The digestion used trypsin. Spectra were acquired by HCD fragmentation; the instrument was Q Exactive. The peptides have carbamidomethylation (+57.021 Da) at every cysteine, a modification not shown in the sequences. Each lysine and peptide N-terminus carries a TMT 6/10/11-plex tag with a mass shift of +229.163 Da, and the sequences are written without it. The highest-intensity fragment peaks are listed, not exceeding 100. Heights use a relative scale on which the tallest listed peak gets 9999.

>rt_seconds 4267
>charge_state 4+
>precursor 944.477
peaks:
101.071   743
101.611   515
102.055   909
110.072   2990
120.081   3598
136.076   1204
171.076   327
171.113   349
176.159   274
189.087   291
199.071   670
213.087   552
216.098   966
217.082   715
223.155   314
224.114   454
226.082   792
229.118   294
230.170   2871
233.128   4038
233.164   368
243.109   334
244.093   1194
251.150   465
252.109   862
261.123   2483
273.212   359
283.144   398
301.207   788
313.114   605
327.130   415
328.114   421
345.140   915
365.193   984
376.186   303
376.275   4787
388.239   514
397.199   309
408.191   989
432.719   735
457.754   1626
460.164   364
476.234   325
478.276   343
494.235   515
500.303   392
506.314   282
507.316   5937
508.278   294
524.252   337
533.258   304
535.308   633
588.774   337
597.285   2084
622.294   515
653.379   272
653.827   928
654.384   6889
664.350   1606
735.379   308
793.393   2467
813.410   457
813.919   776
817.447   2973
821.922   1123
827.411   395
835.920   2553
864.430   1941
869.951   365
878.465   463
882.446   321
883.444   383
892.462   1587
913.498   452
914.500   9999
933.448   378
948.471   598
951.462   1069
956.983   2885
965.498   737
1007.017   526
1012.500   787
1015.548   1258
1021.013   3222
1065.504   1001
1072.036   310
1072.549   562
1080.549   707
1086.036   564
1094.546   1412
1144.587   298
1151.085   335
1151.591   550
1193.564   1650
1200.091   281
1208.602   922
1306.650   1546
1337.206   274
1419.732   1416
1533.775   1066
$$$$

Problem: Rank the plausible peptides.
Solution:
- ASFEEASNQLINHIEQFLDTNETPYFMK - 99%

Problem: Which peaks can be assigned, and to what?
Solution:
ion	m/z
Imm-Q	101.071
Imm-E	102.055
Imm-H	110.072
Imm-F	120.081
Imm-Y	136.076
internal DT-28	189.087
internal DT-18	199.071
internal TN	216.098
internal DT	217.082
internal HI-28	223.155
internal NH-28	224.114
internal NE-18	226.082
internal LD	229.118
tag ion	230.170
internal PY-28	233.128
internal NQ	243.109
internal NE	244.093
internal HI	251.150
internal NH	252.109
internal PY	261.123
a1	273.212
b1	301.207
internal TNE-18	327.130
internal TNE	345.140
internal INH	365.193
internal FLD	376.186
y1	376.275
b2	388.239
internal PYF	408.191
y5^2+	457.754
internal DTNE	460.164
internal LINH	478.276
internal NHIE	494.235
y2	507.316
y6^2+	508.278
b3	535.308
y3	654.384
b4	664.350
b5	793.393
y4	817.447
b13-17^2+	827.411
b13^2+	835.920
b6	864.430
b14^2+	892.462
y5	914.500
b7-18	933.448
b15-17^2+	948.471
b7	951.462
b15^2+	956.983
b16-17^2+	1012.500
y6	1015.548
b16^2+	1021.013
b8	1065.504
b17-17^2+	1086.036
b17^2+	1094.546
y7	1144.587
b18^2+	1151.085
b18^2+ isotope	1151.591
b9	1193.564
b19-17^2+	1200.091
b19^2+	1208.602
b10	1306.650
b11	1419.732
b12	1533.775